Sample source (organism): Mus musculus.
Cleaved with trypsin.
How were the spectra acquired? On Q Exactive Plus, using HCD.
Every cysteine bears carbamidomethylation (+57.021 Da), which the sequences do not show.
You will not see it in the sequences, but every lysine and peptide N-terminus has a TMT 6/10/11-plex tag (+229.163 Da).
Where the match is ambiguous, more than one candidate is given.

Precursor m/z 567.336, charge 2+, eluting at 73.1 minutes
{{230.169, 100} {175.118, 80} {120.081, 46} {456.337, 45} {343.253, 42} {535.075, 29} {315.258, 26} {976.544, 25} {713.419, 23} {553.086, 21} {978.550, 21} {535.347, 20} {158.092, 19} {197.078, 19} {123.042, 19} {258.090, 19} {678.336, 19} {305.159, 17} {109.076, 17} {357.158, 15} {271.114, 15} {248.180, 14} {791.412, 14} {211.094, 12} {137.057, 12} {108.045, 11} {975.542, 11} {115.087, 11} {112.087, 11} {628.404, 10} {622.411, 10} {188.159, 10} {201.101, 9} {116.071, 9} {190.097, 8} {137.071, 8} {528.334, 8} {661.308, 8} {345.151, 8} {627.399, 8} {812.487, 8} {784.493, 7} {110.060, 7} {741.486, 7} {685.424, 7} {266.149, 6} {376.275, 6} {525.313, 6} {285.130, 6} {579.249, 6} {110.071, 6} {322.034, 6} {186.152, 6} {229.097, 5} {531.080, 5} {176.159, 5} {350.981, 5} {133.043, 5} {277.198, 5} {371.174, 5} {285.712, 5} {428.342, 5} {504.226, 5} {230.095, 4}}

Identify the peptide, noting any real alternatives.
ILPCVFR - very likely

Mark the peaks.
175.118 y1 +R
678.336 y5
343.253 b1 +I
456.337 b2 +L
713.419 b4 +PC
812.487 b5 +V
158.092 y1-NH3
305.159 y2-NH3
661.308 y5-NH3
315.258 a1
428.342 a2
685.424 a4
784.493 a5
357.158 int(PCV)
371.174 int(LPC)
504.226 int(PCVF)
112.087 immonium R-NH3
120.081 immonium F
133.043 immonium C(cam)
230.169 tag ion

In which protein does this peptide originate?
Importin-11 (Ipo11, Q8K2V6), residues 770 to 776.

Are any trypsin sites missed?
The peptide contains none.

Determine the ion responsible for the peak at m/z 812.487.
m/z 812.487 is b5: the first 5 residues (ILPCV), charge 1+.

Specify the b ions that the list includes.
b1, b2, b4 and b5.